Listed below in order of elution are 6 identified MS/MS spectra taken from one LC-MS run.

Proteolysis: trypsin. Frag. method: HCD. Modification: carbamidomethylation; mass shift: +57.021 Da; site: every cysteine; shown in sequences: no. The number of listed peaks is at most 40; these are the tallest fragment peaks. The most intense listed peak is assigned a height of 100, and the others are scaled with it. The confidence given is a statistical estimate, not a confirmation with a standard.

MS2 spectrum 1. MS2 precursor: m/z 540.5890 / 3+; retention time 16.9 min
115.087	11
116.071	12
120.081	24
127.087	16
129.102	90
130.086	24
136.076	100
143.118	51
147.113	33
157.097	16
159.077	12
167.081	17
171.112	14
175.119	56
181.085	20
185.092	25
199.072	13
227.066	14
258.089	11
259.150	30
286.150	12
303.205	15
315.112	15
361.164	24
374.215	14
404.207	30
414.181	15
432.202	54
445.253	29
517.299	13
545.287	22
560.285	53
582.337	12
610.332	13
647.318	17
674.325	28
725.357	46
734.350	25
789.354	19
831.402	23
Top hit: RGM(ox)AIEDPSSPCGVK - firm, 99%
Matched peaks:
* 129.102 = y(1)-H2O+
* 130.086 = y(1)-NH3+
* 147.113 = y(1)+
* 181.085 = b(3)++
* 303.205 = y(3)+
* 315.112 = int PCG
* 361.164 = b(3)+
* 404.207 = a(4)+
* 414.181 = int PCGV
* 432.202 = b(4)+
* 545.287 = b(5)+
* 560.285 = y(5)+
* 610.332 = b(6)-CH4SO+
* 647.318 = y(6)+
* 674.325 = b(6)+
* 725.357 = b(7)-CH4SO+
* 734.350 = y(7)+
* 789.354 = b(7)+
* 831.402 = y(8)+

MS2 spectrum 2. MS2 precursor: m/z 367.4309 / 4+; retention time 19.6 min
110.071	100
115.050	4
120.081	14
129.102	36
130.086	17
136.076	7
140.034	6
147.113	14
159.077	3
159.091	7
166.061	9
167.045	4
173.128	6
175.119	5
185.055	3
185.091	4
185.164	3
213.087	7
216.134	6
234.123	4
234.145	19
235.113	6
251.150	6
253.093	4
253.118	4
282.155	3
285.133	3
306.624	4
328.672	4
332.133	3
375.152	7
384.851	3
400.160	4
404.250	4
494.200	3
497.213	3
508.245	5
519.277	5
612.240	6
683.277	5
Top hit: NSIHPDFHDAVSK - firm, 99%
Matched peaks:
* 110.071 = Imm-H
* 120.081 = Imm-F
* 129.102 = y(1)-H2O+
* 130.086 = y(1)-NH3+
* 147.113 = y(1)+
* 185.055 = b(2)-NH3+
* 185.091 = int PD-CO
* 213.087 = int PD
* 216.134 = y(2)-H2O+
* 234.145 = y(2)+
* 251.150 = int IH
* 253.093 = int HD
* 285.133 = int FH
* 328.672 = y(6)++
* 384.851 = y(10)+++
* 400.160 = int DFH
* 404.250 = y(4)+
* 497.213 = int HPDF
* 508.245 = y(9)++
* 519.277 = y(5)+
* 612.240 = int PDFHD
* 683.277 = int PDFHDA

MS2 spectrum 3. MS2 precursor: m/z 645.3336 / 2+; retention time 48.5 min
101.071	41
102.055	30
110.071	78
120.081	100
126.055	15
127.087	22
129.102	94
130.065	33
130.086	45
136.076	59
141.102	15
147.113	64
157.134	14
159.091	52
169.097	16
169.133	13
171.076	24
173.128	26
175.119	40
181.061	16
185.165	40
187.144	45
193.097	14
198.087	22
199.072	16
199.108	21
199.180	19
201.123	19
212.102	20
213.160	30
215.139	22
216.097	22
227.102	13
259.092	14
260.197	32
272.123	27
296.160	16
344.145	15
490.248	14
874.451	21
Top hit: QSTVGDVLDDLK - good, 90%
Matched peaks:
* 101.071 = a(1)+
* 129.102 = y(1)-H2O+
* 130.086 = y(1)-NH3+
* 147.113 = y(1)+
* 198.087 = b(2)-H2O+
* 199.072 = b(2)-NH3+
* 216.097 = b(2)+
* 260.197 = y(2)+
* 272.123 = int VGD
* 344.145 = int LDD
* 490.248 = y(4)+
* 874.451 = y(8)+

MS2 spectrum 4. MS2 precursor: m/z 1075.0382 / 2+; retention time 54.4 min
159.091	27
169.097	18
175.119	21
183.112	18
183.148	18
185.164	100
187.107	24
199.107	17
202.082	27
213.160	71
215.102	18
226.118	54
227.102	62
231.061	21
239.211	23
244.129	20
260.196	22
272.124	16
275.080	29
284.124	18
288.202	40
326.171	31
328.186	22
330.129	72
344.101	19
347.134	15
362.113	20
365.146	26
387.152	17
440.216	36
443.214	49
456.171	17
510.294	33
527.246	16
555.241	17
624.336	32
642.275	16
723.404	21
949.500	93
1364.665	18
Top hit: LVDDVGSVVNSDPEVNSYLK - good, 90%
Matched peaks:
* 185.164 = a(2)+
* 213.160 = b(2)+
* 226.118 = int VGS-H2O
* 244.129 = int VGS
* 260.196 = y(2)+
* 272.124 = int DVG
* 326.171 = int PEV
* 328.186 = b(3)+
* 330.129 = int VDD
* 347.134 = int NSY-H2O
* 365.146 = int NSY
* 387.152 = int DDVG
* 440.216 = int PEVN
* 443.214 = b(4)+
* 510.294 = y(4)+
* 527.246 = int PEVNS
* 624.336 = y(5)+
* 723.404 = y(6)+
* 949.500 = y(8)+
* 1364.665 = y(12)+

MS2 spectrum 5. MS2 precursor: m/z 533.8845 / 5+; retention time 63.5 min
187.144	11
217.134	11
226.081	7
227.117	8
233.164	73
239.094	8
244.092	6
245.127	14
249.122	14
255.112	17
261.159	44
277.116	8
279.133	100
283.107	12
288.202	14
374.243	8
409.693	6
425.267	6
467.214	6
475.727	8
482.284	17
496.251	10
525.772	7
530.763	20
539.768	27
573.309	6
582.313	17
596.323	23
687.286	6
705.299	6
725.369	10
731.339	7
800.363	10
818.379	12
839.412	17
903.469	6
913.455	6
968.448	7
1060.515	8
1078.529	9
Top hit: NPFLFKSNKFLTLFENENGHIR - good, 90%
Matched peaks:
* 288.202 = y(2)+
* 425.267 = y(3)+
* 475.727 = y(8)-H2O++
* 482.284 = y(4)+
* 573.309 = y(14)+++
* 596.323 = y(5)+
* 725.369 = y(6)+
* 839.412 = y(7)+
* 968.448 = y(8)+

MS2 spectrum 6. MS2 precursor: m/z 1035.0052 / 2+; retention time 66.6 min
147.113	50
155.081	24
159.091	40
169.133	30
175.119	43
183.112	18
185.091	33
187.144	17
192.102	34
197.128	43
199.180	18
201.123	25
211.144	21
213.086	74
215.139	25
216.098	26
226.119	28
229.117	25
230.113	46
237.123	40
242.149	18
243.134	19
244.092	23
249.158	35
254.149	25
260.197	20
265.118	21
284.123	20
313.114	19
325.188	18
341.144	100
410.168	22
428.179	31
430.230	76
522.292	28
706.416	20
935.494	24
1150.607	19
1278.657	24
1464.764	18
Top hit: YTPDQSVELTNDAIDFLK - good, 90%
Matched peaks:
* 147.113 = y(1)+
* 237.123 = a(2)+
* 260.197 = y(2)+
* 265.118 = b(2)+
* 522.292 = y(4)+
* 706.416 = y(6)+
* 1278.657 = y(11)+
* 1464.764 = y(13)+